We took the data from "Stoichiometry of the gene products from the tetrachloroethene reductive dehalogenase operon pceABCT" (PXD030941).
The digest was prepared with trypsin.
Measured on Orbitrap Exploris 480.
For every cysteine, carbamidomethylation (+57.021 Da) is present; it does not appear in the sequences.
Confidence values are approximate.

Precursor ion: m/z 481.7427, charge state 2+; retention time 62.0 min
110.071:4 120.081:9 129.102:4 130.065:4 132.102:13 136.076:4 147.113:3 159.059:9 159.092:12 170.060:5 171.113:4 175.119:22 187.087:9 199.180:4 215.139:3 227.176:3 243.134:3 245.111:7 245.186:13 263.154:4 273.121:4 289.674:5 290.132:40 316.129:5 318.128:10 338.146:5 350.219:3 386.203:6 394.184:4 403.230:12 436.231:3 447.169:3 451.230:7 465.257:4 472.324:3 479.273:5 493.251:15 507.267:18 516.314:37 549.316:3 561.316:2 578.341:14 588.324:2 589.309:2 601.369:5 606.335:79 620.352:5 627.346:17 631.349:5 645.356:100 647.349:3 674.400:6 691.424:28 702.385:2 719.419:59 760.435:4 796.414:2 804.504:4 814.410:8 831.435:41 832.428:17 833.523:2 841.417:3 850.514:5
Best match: MWEILDR
Probability correct: 90%
Alternative assignments: MWEIVER (confidence 5%)
Chemical formula: C43H67N11O12S | Monoisotopic mass: 961.4691 Da | Precursor mass error: +1.8 ppm | Matched intensity: 44%
Interpreted peaks for the first candidate: y5 645.356, y6 831.435, a2 290.132, y4 516.314, y1 175.119, y5-18 627.346, y3 403.230, immonium W 159.092, b2 318.128, y6-17 814.410, y3-17 386.203, internal WE 316.129, internal IL-28 199.180, y2-17 273.121, internal EI-28 215.139, b3 447.169, internal EI 243.134, internal IL 227.176